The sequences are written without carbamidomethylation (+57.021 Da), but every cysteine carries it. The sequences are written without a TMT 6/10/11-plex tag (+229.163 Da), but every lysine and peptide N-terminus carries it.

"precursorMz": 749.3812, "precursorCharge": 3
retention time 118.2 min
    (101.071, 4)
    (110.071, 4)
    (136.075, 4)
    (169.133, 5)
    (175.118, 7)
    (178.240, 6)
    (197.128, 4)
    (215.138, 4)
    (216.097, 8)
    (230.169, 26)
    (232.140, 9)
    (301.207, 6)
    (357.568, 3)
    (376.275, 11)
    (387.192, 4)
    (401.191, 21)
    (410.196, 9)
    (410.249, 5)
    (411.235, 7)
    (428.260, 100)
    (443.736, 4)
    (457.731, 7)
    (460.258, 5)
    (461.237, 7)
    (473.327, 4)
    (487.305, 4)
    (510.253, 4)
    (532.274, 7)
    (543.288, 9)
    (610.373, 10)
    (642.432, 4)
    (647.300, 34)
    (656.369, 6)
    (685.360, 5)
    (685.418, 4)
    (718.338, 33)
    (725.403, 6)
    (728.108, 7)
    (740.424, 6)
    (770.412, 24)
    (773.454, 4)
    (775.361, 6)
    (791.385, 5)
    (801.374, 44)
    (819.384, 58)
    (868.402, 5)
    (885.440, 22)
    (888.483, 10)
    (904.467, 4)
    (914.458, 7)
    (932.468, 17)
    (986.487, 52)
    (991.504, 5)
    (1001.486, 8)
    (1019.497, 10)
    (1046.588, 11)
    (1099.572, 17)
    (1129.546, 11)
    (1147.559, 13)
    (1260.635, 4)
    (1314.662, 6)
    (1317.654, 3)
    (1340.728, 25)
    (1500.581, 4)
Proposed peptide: ACADATLSQITN(deam)NIDPVGR (85%) / something unlisted (15%)
Mods: deamidation on N12
Theoretical neutral mass: 2245.1212 Da
Cleavages seen: 17 of 18
From protein: G protein subunit beta 1 (GNB1, A0ABI8AFA2)
Observed mass: 2245.122 Da
Stretches of unproven order: P16-V17
Peaks accounted for: 101.07 Q immonium, 169.13 internal-PV-CO, 175.12 y1, 197.13 internal-PV, 215.14 internal-TL, 216.10 internal-SQ, 230.17 whole tag, 232.14 y2, 301.21 b1, 410.25 y4-H2O, 411.24 y4-NH3, 428.26 y4, 461.24 b2, 532.27 b3, 543.29 y5, 647.30 b4, 656.37 y6, 718.34 b5, 770.41 y7, 791.39 a6, 801.37 b6-H2O, 819.38 b6, 885.44 y8, 904.47 a7, 914.46 b7-H2O, 932.47 b7, 986.49 y9, 991.50 a8, 1001.49 b8-H2O, 1019.50 b8, 1099.57 y10, 1129.55 b9-H2O, 1147.56 b9, 1260.64 b10, 1314.66 y12

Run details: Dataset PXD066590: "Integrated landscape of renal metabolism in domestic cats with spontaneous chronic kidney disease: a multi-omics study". Biological source: Felis catus. Conditions of this sample: material: kidney cortex. Digestion was done with trypsin. The peptides were measured on Orbitrap Fusion Lumos.